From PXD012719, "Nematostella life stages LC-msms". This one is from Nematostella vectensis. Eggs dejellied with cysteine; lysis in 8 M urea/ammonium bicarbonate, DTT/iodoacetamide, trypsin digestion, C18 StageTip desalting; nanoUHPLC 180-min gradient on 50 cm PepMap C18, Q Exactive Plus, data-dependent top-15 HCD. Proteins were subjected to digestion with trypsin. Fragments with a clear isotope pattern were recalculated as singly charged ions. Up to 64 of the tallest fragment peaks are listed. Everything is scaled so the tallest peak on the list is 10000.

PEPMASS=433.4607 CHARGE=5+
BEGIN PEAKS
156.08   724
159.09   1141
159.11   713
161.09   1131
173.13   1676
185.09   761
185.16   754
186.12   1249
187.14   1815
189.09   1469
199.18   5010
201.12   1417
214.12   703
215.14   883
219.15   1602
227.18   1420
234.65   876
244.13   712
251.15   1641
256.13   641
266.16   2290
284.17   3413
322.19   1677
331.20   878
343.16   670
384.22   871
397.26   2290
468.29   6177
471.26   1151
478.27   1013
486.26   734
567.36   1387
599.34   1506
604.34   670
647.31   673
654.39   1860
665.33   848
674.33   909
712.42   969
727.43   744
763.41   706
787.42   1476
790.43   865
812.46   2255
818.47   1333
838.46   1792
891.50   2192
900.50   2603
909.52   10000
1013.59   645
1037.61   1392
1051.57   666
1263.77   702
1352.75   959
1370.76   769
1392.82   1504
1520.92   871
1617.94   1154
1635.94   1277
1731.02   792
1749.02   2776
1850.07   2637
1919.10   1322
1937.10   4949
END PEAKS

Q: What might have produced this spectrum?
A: ILSTIDKELLKPSASVALHK 99%

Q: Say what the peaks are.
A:
161.09 ST-CO internal
173.13 LS-CO internal
185.09 PS internal
187.14 TI-CO internal
189.09 ST internal
199.18 a2
201.12 LS internal
215.14 TI internal
227.18 b2
234.65 y4^2+
244.13 DK internal
251.15 LH internal
256.13 PSA internal
266.16 y2-H2O
284.17 y2
322.19 ALH internal
343.16 PSAS internal
384.22 KPSA internal
397.26 y3
468.29 y4
486.26 IDKE internal
567.36 y5
654.39 y6
812.46 y8
818.47 y15^2+
891.50 y9-H2O
900.50 b8
909.52 y9
1013.59 b9
1037.61 y10
1263.77 y12
1392.82 y13
1520.92 y14
1617.94 y15-H2O
1635.94 y15
1731.02 y16-H2O
1749.02 y16
1850.07 y17
1919.10 y18-H2O
1937.10 y18

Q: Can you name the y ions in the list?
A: y2, y3, y4, y5, y6, y8, y9, y10, y12, y13, y14, y15, y16, y17 and y18.

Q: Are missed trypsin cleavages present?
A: Missed after K7; count 1.

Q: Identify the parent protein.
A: 26S proteasome regulatory subunit 6B (NEMVEDRAFT_v1g236753, A7RYL2), residues 114 to 133; the same sequence is also encoded elsewhere (other genes: 1).

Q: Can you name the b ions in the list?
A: b2, b8 and b9.